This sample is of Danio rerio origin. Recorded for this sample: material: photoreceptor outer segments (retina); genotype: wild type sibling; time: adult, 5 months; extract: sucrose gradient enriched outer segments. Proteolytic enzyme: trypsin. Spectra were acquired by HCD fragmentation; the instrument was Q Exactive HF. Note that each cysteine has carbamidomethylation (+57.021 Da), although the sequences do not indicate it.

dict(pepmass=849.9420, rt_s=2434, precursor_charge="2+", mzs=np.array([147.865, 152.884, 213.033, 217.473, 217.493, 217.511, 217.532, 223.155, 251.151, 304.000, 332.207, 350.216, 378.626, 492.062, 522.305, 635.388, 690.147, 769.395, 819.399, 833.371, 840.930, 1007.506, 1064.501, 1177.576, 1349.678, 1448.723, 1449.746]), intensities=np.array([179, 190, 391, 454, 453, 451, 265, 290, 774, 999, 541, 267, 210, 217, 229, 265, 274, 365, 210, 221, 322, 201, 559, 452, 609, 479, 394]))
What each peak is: 819.40: y(7), 1064.50: y(10) +GST, 1177.58: y(11) +L, 1349.68: y(13) +TA, 1448.72: y(14) +V, 251.15: b(2) +HL, 350.22: b(3) +V, 522.31: b(5) +TA, 635.39: b(6) +L, 332.21: b(3)-H2O, 223.16: a(2), 840.93: precursor-H2O^2+
Best candidate: HLVTALGSTSDSQNLR, high
Mods: none
Formula: C70H119N23O26
Explained intensity: 49%
Bond coverage: 5 of 15
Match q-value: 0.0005
Taxon: Danio rerio
Residues whose order the peaks leave open: H1-L2, T4-A5, G7-T9, S10-R16